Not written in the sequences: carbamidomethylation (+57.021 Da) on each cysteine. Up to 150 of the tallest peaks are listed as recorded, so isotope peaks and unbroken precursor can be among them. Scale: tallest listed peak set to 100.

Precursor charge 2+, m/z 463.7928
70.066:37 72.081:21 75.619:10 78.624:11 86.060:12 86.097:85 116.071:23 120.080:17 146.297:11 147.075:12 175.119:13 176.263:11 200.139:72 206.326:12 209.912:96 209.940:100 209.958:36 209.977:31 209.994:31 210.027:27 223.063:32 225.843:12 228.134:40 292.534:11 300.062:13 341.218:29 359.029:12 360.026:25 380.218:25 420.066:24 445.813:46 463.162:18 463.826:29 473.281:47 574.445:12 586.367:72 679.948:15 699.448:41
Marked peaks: V immonium (72.08), L/I immonium (86.10), y1 (175.12), a2 (200.14), b2 (228.13), b3 (341.22), y5 (473.28), y6 (586.37), y7 (699.45)
Possible sequences:
- NLIIGAAVR	0.98
PTMs: none | Molecular formula: C41H75N13O11 | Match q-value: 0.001 | From protein: Uncharacterized protein (DDB_G0281495, Q54TU4) | Location: 91-99

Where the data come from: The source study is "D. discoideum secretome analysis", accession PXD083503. Source species: Dictyostelium discoideum. Sample conditions: material: culture supernatant (secretome); treatment: starvation; time: 6 h; medium: phosphate buffer-sorbitol with 100 µM CaCl2. Protease: trypsin. Analysis was carried out on Q Exactive.